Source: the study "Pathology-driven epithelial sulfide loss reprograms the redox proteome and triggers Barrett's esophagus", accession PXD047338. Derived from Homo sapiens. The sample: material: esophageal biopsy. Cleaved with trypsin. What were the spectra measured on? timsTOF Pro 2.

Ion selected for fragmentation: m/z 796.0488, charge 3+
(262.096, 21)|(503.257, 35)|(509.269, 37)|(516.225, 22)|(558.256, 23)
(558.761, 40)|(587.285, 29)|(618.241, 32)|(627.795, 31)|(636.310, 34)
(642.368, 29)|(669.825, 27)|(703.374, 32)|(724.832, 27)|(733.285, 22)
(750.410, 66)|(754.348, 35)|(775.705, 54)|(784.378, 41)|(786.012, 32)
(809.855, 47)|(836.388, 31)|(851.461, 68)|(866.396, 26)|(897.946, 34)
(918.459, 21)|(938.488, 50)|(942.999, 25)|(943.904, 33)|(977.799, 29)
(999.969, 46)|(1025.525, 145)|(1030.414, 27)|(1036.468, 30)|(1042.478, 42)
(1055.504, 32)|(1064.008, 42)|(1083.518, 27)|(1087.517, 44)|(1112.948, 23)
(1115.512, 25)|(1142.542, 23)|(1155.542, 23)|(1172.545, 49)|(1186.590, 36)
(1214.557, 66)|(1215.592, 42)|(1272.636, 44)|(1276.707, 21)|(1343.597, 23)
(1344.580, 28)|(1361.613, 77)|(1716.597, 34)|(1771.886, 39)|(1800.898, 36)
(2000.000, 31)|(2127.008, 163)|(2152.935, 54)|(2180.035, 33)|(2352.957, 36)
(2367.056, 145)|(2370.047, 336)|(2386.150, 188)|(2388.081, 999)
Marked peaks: 509.27 = y4 | 750.41 = y6 +LQ | 851.46 = y7 +T | 938.49 = y8 +S | 1025.53 = y9 +S | 1172.55 = y10 +M[+15.9949] | 636.31 = y11 2+ +V | 642.37 = b5 | 1115.51 = b10 | 558.26 = b10 2+ | 1214.56 = b11 +V | 1361.61 = b12 +M[+15.9949] | 724.83 = b13 2+ +S | 1155.54 = y10-NH3 | 627.80 = y11-NH3 2+ | 1042.48 = y19-H2O 2+ | 1343.60 = b12-H2O | 1344.58 = b12-NH3 | 809.86 = b15-H2O 2+ | 866.40 = b16-H2O 2+ | 1087.52 = a10
Best candidate: QRFPLGGDDEVM[+15.9949]SSTLQQFSK
How sure: 0.90
Chemical formula: C102H160N28O36S
Error: -1.0 ppm
Cleavages seen: 8 of 20
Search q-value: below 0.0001
Organism: Homo sapiens
Order not fixed by the main ion series: Q1-L5, G6-E10, L16-Q17, Q18-K21